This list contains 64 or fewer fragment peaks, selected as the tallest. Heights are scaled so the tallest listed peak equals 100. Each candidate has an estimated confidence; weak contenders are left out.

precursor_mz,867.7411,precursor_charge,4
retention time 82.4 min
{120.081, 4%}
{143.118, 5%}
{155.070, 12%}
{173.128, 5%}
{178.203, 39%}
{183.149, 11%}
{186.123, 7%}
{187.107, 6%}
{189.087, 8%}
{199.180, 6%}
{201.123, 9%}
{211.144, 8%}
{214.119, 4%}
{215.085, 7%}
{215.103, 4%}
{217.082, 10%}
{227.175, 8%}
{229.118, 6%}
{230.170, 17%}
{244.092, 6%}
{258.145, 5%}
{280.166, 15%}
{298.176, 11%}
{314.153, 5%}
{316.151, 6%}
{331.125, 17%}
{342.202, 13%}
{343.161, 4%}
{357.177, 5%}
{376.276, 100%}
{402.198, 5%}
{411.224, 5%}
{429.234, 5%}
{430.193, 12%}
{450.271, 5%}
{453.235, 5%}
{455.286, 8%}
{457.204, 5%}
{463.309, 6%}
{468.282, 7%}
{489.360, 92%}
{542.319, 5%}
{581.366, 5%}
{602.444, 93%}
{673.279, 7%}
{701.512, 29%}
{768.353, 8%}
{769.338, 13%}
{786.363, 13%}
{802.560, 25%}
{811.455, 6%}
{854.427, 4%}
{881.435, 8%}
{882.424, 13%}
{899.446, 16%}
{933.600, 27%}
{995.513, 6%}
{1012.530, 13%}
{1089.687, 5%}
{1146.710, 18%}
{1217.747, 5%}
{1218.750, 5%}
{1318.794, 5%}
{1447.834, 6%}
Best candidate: SENVQDLLLLDVTPLSLGIETAGGVMTVLIK(tmt)
Confidence: 0.99
PTMs: a TMT 6/10/11-plex tag on K31; Explained intensity: 87%; Source protein: Heat shock cognate 71 kDa protein (Hspa8, P63017); Taxon: Mus musculus; Order taken from the database: S1-E2, Q5-D6, L10-I19, G24-V25
Annotated peaks: 173.128 int VT-CO, 183.149 int PL-CO, 186.123 int NV-CO, 187.107 int DV-CO, 189.087 a2, 199.180 int LL-CO, 201.123 int VT, 211.144 int PL, 214.119 int NV, 215.103 int DV, 217.082 b2, 227.175 int LL, 229.118 int DL, 230.170 cleaved tag, 244.092 int EN, 258.145 int SLG, 280.166 int VTP-H2O, 298.176 int VTP, 316.151 int DVT, 331.125 b3, 342.202 int DLL, 343.161 int ENV, 357.177 int QDL, 376.276 y1, 402.198 a4, 429.234 int LDVT, 430.193 b4, 455.286 int DLLL, 457.204 int NVQD, 468.282 int PLSLG, 489.360 y2, 581.366 int PLSLGI, 602.444 y3, 673.279 b6, 701.512 y4, 768.353 b7-H2O, 769.338 b7-NH3, 786.363 b7, 802.560 y5, 881.435 b8-H2O, 882.424 b8-NH3, 899.446 b8, 933.600 y6, 995.513 b9-NH3, 1012.530 b9, 1089.687 y8, 1146.710 y9, 1217.747 y10, 1218.750 y10 13C, 1318.794 y11, 1447.834 y12

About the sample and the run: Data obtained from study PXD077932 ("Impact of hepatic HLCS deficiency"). Derived from Mus musculus. Sample conditions: run type: fraction series; material: liver; genotype: Hlcs floxed; time: 24 h fasted; tmt mix: eGFP-injected control and iCre-injected Hlcs liver knockout; fraction: 12. enzyme=trypsin. Note that the data were acquired on Orbitrap Fusion Lumos with HCD fragmentation.